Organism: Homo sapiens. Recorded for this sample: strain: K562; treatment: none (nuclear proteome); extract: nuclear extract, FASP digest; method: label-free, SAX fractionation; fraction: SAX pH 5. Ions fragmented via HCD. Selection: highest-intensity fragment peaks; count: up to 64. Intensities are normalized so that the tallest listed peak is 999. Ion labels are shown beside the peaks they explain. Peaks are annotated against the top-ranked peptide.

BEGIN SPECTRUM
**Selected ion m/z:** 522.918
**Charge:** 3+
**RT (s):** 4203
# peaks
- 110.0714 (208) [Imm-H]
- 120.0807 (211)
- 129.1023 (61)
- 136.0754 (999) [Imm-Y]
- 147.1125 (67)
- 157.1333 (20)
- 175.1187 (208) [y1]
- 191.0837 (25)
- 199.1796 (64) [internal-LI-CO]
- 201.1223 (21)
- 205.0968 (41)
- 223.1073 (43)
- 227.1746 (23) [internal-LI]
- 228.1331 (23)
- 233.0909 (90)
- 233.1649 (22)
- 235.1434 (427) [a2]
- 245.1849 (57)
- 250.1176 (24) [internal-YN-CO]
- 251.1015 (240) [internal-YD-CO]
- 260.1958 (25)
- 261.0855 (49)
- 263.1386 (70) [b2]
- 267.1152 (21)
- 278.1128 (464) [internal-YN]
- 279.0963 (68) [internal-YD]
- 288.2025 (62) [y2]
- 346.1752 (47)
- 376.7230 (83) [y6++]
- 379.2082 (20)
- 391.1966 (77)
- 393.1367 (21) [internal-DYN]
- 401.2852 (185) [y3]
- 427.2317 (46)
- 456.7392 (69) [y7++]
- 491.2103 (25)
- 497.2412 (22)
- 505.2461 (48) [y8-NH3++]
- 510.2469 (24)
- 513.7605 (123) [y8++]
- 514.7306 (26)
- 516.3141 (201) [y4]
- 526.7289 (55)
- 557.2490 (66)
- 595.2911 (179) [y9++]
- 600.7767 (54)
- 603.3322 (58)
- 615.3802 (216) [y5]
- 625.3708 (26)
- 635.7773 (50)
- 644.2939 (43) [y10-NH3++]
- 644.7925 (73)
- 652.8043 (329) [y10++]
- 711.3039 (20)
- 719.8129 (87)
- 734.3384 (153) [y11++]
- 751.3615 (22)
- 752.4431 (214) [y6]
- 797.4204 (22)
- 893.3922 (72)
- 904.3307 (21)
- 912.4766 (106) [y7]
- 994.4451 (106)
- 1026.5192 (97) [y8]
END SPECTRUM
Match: VYDYNC[+57.0215]HVDLIR, firm
Modified residues: carbamidomethylation on C6; Monoisotopic mass: 1565.7297 Da; Matched intensity: 73%; From protein: Spliceosome associated factor 3, U4/U6 recycling protein (SART3, Q15020); Organism: Homo sapiens; Observed mass: 1565.732 Da; Stretches of unproven order: none